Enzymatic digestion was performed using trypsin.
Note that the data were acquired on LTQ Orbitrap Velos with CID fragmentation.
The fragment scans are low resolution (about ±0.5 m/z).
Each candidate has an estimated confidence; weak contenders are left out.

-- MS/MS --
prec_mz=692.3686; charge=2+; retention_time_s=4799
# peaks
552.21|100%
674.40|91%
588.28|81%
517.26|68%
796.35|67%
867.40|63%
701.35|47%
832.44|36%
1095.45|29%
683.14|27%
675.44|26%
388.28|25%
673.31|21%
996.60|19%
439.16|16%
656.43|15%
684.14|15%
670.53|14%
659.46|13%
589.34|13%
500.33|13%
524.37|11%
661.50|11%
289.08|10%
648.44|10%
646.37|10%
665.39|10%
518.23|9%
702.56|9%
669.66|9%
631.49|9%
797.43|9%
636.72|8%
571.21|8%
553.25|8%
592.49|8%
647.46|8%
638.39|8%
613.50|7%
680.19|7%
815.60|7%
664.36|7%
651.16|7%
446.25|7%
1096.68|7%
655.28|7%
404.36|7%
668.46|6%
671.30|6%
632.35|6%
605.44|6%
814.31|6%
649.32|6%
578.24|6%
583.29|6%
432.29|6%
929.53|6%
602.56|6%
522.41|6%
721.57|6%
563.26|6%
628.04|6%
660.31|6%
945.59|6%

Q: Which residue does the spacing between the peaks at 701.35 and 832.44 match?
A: The separation is 131.09, consistent with methionine (M) at residue mass 131.04.

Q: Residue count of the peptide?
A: A total of 12 residues.

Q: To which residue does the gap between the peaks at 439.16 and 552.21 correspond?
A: A difference of 113.05 is observed; it matches leucine or isoleucine (L/I), residue mass 113.08.

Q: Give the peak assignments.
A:
- 552.21: b5
- 588.28: y5
- 517.26: y4
- 796.35: b7
- 867.40: b8
- 701.35: y6
- 832.44: y7
- 1095.45: b10
- 388.28: y3
- 996.60: b9
- 439.16: b4
- 589.34: y5 iso1
- 289.08: y2
- 518.23: y4 iso1
- 797.43: b7 iso1
- 636.72: y11^2
- 571.21: y5-17 or y10-18^2
- 553.25: b5 iso1
- 655.28: a6
- 814.31: y7-18
- 945.59: y8

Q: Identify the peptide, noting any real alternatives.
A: {"[-17.0265]-QIVDLMLAEVNR": "99%"}